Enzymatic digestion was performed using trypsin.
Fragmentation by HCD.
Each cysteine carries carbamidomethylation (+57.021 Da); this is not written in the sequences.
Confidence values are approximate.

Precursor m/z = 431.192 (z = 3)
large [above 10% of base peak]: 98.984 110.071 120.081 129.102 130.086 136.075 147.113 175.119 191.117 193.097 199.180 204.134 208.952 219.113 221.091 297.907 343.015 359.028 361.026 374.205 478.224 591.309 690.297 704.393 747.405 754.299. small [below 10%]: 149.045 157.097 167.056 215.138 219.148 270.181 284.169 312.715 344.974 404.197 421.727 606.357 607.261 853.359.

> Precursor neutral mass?
Subtract 1.00728 from the m/z and multiply the result by 3: 1290.554 Da.

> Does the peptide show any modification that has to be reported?
Yes, the peptide has oxidation on M6.

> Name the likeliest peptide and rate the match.
GYAFVM[Oxidation]YCHK - 99%

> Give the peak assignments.
110.071 [Imm-H], 120.081 [Imm-F], 129.102 [y1-18], 130.086 [y1-17], 136.075 [Imm-Y], 147.113 [y1], 193.097 [a2], 221.091 [b2], 284.169 [y2], 607.261 [y4], 690.297 [y5-64], 754.299 [y5], 853.359 [y6]

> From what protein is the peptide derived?
RNA-binding protein 47 (Rbm47, Q91WT8), residues 112 to 121.